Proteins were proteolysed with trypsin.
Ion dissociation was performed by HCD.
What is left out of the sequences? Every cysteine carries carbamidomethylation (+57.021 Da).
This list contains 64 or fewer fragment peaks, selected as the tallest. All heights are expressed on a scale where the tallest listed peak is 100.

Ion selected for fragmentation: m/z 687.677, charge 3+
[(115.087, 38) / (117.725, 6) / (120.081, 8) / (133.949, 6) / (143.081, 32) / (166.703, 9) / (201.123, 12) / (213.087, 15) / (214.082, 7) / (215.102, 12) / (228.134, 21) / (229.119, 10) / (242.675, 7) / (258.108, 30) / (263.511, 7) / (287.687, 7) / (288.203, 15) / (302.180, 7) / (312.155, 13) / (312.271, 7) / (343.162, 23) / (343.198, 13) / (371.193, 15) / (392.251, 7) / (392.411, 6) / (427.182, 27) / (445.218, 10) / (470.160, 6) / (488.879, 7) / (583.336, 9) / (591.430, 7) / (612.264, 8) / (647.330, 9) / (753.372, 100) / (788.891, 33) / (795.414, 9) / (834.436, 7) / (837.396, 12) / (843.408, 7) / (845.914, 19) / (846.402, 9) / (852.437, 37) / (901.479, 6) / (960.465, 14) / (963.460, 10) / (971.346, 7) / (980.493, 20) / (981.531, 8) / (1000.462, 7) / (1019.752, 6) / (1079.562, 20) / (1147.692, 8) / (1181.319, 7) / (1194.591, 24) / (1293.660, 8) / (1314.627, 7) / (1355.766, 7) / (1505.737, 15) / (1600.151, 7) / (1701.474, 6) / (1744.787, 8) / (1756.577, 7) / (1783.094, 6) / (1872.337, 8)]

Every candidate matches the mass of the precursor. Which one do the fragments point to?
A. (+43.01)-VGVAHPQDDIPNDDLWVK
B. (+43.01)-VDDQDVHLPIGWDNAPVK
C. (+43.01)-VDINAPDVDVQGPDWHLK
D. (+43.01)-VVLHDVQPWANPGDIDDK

C, namely (+43.01)-VDINAPDVDVQGPDWHLK. b and y ions with a match: 3 for A, 2 for B, 15 for C and 2 for D.

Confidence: confident, 99%
Marked peaks:
115.087 → a1
143.081 → b1
201.123 → int DI-CO
213.087 → int PD
215.102 → int DV
228.134 → int IN
229.119 → int DI
258.108 → b2
312.155 → int PDV
343.162 → int DIN
343.198 → a3
371.193 → b3
427.182 → int PDVD
583.336 → y4
647.330 → y11 2+
753.372 → y13 2+
788.891 → y14 2+
795.414 → y6
837.396 → y15-NH3 2+
845.914 → y15 2+
852.437 → y7
963.460 → y8-NH3
980.493 → y8
1079.562 → y9
1194.591 → y10
1293.660 → y11
1505.737 → y13